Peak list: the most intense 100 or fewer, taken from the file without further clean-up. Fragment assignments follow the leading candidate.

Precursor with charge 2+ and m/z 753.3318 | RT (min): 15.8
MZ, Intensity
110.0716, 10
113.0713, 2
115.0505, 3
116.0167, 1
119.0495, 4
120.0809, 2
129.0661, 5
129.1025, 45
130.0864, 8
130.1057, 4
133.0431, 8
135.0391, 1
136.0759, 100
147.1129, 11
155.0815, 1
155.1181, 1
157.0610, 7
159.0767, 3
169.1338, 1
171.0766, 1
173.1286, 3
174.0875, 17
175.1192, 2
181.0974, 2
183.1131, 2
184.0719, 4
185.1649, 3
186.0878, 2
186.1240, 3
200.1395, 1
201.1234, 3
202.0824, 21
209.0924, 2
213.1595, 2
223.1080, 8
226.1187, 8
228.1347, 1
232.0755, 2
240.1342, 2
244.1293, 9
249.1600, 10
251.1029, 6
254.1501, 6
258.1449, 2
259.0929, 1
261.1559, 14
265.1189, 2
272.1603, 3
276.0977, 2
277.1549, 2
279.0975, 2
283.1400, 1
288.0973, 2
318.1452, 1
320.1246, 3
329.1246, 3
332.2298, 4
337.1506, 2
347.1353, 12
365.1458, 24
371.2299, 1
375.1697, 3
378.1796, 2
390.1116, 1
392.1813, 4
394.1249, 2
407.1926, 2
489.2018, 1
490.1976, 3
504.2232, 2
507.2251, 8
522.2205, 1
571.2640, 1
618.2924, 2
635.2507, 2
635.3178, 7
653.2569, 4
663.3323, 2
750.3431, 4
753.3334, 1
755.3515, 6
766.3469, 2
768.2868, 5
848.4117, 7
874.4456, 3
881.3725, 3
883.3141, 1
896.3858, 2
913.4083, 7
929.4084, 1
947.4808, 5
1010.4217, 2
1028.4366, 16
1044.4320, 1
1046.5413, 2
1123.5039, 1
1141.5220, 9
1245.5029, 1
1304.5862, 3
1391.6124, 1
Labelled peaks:
* 129.1025 = y1-H2O
* 130.0864 = y1-NH3
* 130.1057 = y1-H2O 13C
* 136.0759 = immonium Y
* 147.1129 = y1
* 174.0875 = a2
* 184.0719 = b2-H2O
* 202.0824 = b2
* 223.1080 = int(SY-CO)
* 244.1293 = y2-NH3
* 249.1600 = int(YI-CO)
* 251.1029 = int(SY)
* 261.1559 = y2
* 277.1549 = int(YI)
* 279.0975 = int(DY)
* 337.1506 = a3
* 347.1353 = b3-H2O
* 365.1458 = b3
* 375.1697 = int(DKM)
* 392.1813 = int(YID)
* 394.1249 = int(DYD)
* 407.1926 = int(YDK)
* 490.1976 = y4-NH3
* 507.2251 = y4
* 522.2205 = int(DYDK)
* 571.2640 = y9²⁺
* 618.2924 = y5-NH3
* 635.3178 = y5
* 750.3431 = y6
* 753.3334 = p²⁺
* 896.3858 = y7-NH3
* 913.4083 = y7
* 1010.4217 = y8-H2O
* 1028.4366 = y8
* 1123.5039 = y9-H2O
* 1141.5220 = y9
* 1245.5029 = b10
* 1304.5862 = y10
* 1391.6124 = y11
Putative IDs:
* NSYIDYDKMDNK [almost certain]
Elemental formula: C64H96N16O24S | Calculated monoisotopic mass: 1504.6504 Da | Mass error: -0.9 ppm | Bonds covered: 10 of 11 | Source protein: RNA-binding protein, putative (PF3D7_1110400, Q8IIQ7) | Residues the ladder does not order: M9-D10

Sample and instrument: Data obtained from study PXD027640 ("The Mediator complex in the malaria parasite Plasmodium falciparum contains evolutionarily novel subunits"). Source species: Plasmodium falciparum 3D7. Conditions of this sample: strain: 3D7; genotype: PfMed31 HA-tagged; treatment: bait: PfMed31-HA. The proteins were cleaved with trypsin. For these measurements the instrument was Q Exactive.